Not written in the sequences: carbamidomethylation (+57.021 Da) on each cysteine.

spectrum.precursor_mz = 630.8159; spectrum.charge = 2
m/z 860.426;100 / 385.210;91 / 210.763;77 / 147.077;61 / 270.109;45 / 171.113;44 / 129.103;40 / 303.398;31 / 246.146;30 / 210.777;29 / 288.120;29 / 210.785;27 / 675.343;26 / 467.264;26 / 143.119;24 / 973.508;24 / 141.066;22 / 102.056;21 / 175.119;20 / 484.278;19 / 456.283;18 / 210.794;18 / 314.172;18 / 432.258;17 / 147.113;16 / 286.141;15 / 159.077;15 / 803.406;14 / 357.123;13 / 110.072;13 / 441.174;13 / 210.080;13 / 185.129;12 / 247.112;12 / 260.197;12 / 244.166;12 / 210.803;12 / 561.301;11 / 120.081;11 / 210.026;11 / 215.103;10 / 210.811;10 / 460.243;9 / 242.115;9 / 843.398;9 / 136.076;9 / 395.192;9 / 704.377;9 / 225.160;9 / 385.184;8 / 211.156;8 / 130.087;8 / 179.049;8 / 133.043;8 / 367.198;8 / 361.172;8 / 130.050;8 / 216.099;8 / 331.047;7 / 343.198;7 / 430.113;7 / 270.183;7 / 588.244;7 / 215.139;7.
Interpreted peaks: y1 +R (175.119), y4 +GSL (432.258), y5 +E (561.301), y6 +N (675.343), y7 +Q (803.406), y8 +G (860.426), y9 +I (973.508), b2 +GT (159.077), b3 +E (288.120), y8-NH3 (843.398), b2-H2O (141.066), b3-H2O (270.109), immonium E (102.056)
Ranking:
1) GTEIGQNEGSLR - 99%
Molecular formula: C50H85N17O21; Monoisotopic mass: 1259.6106 Da; Precursor error: +5.3 ppm; Explained intensity: 28%; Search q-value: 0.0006; From protein: SAM50-like protein CG7639 (CG7639, Q9V784); Protein positions: 111-122; Species: Drosophila melanogaster; Observed mass: 1259.617 Da; Peptide ends: one end was not made by the enzyme; Order taken from the database: G1-T2, G9-L11

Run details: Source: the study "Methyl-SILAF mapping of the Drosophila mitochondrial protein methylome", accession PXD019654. The origin of the sample is Drosophila melanogaster. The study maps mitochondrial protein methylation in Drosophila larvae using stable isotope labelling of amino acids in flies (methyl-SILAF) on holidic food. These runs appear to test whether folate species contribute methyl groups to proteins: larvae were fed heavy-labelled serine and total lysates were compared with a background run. Protease for the digest: trypsin. The technique used to fragment the peptides was HCD.